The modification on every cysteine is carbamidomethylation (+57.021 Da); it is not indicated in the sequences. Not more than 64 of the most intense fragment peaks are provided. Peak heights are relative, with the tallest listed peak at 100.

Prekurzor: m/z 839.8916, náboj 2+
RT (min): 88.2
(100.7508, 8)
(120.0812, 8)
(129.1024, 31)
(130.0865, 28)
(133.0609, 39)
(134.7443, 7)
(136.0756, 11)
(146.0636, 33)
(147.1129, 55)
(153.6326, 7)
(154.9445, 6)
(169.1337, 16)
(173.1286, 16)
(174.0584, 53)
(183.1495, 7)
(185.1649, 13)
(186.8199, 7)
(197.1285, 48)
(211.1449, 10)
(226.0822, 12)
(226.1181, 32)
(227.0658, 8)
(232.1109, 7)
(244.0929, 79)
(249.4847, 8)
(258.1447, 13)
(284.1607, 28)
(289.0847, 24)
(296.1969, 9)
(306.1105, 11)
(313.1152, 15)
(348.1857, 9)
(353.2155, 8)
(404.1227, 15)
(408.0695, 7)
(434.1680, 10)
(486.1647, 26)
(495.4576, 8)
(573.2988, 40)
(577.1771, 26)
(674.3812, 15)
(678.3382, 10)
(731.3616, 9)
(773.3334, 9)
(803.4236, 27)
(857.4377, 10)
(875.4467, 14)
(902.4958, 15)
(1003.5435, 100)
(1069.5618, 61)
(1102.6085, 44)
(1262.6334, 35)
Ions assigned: y1-H2O 129.1024, y1-NH3 130.0865, a1 146.0636, y1 147.1129, b1 174.0584, int DQ 244.0929, y2-H2O 258.1447, b2 289.0847, int DQC 404.1227, b4 577.1771, y5 674.3812, y6 803.4236, y7 902.4958, y8 1003.5435, y9 1102.6085, y10 1262.6334
Candidate peptides:
  (ac)-MDQCVTVERELEK (prob. 99%)
Mods: acetylation on the N-terminus; Theoretical neutral mass: 1677.7702 Da; Precursor mass error: -0.9 ppm; Explained intensity: 52%; Source protein: E3 ubiquitin-protein ligase RMND5A (Rmnd5a, Q80YQ8); Protein positions: 1-13

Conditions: Sample organism: Mus musculus. Conditions of this sample: fraction: SAX fraction pH 11. Protein digestion was performed with trypsin. Fragmentation: HCD.